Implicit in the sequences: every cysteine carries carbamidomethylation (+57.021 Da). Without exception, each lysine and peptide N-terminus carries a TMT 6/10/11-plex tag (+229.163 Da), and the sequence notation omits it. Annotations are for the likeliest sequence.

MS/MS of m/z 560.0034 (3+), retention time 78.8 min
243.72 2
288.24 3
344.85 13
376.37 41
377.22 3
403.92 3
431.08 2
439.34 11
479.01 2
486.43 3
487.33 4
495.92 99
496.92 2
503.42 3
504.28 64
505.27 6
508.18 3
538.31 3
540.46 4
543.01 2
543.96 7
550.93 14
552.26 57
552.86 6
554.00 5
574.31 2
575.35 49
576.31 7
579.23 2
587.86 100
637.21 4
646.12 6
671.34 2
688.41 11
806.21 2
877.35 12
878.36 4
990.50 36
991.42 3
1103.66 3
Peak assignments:
- y3 2+, 288.24
- y4 2+, 344.85
- y1, 376.37
- b1, 377.22
- b5 2+, 403.92
- b6 2+, 439.34
- b7 2+, 495.92
- y2, 504.28
- y2 13C, 505.27
- b8 2+, 552.26
- y3, 575.35
- y3 13C, 576.31
- b9 2+, 587.86
- y4, 688.41
- b6, 877.35
- b6 13C, 878.36
- b7, 990.50
- b7 13C, 991.42
- b8, 1103.66
Best match: FSLNDALLAQK (prob. 99%)
Chemical formula: C71[13C]8H130N16[15N]2O21
Monoisotopic mass: 1676.9867 Da
Backbone bonds with an ion: 7 of 10
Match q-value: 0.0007
Source protein: Interferon gamma inducible protein 47 (Ifi47, Q99M59)
Protein's organism: Mus musculus
Stretches of unproven order: S2-D5

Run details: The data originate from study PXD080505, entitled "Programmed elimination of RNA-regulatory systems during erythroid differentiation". Organisms in this study: Homo sapiens and Mus musculus. The protease used was trypsin. Fragmented using CID. Low-resolution MS/MS; allow 0.5 m/z on fragment masses.